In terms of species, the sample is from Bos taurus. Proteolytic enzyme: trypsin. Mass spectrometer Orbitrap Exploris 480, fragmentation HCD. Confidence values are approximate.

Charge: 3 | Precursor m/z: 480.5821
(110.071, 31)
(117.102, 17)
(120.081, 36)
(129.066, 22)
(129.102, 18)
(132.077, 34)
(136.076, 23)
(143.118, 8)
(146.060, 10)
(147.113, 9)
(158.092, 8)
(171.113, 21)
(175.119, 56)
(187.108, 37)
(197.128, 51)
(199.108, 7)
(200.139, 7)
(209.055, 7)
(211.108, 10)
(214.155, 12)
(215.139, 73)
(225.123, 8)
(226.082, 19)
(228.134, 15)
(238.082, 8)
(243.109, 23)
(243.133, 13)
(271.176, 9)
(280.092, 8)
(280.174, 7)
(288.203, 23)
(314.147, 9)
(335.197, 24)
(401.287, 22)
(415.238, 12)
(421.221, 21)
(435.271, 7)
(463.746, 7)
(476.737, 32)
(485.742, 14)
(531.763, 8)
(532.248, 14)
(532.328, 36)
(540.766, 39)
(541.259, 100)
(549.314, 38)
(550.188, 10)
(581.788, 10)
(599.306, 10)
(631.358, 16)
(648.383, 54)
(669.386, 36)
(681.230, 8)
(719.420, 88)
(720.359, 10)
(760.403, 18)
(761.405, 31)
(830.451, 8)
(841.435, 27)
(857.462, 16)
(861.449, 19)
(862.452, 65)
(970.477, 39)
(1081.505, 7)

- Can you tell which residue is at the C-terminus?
  Arginine, i.e. R.

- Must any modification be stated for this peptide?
  No, none to report.

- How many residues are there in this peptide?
  12 residues long.

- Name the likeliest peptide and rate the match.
  1) EIVQEGDHMIIR - 99%

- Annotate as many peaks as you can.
  110.071: imm(H); 158.092: y1-17; 175.119: y1; 200.139: int(VQ-28); 215.139: a2; 225.123: b2-18; 228.134: int(VQ); 243.133: b2; 271.176: y2-17; 288.203: y2; 335.197: y5^2; 401.287: y3; 421.221: y7^2; 476.737: y8-18^2; 485.742: y8^2; 532.328: y4; 540.766: y9-18^2; 541.259: y9-17^2; 599.306: b5; 669.386: y5; 841.435: y7; 970.477: y8; 1081.505: y9-17
Likely co-fragmented peptide: NQAVNFLR/2 at m/z 481.26, with 243.109: b2; 314.147: b3; 435.271: y3; 549.314: y4; 648.383: y5; 719.420: y6